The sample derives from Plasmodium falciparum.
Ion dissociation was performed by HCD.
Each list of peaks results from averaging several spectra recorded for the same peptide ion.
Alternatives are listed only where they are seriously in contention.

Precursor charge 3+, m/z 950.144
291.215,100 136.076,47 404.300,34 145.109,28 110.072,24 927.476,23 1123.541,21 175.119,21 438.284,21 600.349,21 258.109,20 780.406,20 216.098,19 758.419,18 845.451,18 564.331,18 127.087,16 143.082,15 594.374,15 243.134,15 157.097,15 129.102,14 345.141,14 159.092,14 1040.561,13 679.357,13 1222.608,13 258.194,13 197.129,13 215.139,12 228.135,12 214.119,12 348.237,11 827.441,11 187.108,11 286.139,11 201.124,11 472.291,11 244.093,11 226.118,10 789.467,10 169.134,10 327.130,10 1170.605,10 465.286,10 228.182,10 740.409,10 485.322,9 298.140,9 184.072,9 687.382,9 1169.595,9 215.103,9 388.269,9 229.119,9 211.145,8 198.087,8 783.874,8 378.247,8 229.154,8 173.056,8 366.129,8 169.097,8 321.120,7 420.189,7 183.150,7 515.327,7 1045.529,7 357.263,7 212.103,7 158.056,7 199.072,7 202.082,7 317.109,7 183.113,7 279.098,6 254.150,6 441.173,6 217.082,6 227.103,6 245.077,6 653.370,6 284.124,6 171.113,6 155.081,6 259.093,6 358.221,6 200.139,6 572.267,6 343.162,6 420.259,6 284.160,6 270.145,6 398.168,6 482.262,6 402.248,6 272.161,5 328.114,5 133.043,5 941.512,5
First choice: [+144.1021]-IVQDSASYDVSQEIELFTDC[+57.0215]LK[+144.1021]
Probability correct: 99%
Molecular formula: C119[13C]6H198N28[15N]2O43S | Calculated monoisotopic mass: 2847.4092 Da | Cleavages seen: 17 of 21
Fragment assignments:
- Imm-C(cam), 133.04
- Imm-Y, 136.08
- cleaved tag, 145.11
- b1, 258.19
- y1, 291.22
- int SQE-H2O, 327.13
- int VQD, 343.16
- int SQE, 345.14
- b2, 357.26
- int SYD, 366.13
- y2, 404.30
- b3, 485.32
- y3, 564.33
- b4, 600.35
- y4, 679.36
- b5, 687.38
- b6-H2O, 740.41
- b6, 758.42
- y5, 780.41
- b7-H2O, 827.44
- b7, 845.45
- y6, 927.48
- y7, 1040.56
- b9, 1123.54
- y8, 1169.60
- y8 isotope, 1170.61
- b10, 1222.61